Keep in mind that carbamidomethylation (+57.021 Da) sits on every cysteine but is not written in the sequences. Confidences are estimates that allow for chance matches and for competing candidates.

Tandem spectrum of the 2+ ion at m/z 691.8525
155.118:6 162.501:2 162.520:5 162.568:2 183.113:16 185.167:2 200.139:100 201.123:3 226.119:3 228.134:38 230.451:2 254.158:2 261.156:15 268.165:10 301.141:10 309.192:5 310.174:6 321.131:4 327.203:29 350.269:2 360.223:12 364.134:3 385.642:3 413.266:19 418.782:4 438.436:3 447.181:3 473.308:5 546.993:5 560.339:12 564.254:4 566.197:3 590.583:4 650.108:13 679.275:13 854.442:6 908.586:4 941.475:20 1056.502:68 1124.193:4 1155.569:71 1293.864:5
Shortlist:
#1 NLVDSYMSIVNK - firm
Formula: C60H99N15O20S
Intensity explained: 74%
Residues the ladder does not order: N1-L2, Y6-M7, N11-K12
Assigned peaks:
int SI-18 183.113
a2 200.139
int SI 201.123
b2 228.134
y2 261.156
b3-18 309.192
b3-17 310.174
b3 327.203
y3 360.223
y4 473.308
y5 560.339
y7 854.442
y8 941.475
y9 1056.502
y10 1155.569

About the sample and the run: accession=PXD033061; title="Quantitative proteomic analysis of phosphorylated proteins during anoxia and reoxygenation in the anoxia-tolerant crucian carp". This one is from Carassius carassius. Sample conditions: material: brain; extract: phosphopeptides (TiO2 enrichment). The proteins underwent trypsin digestion. Tandem mass spectra were obtained on Q Exactive.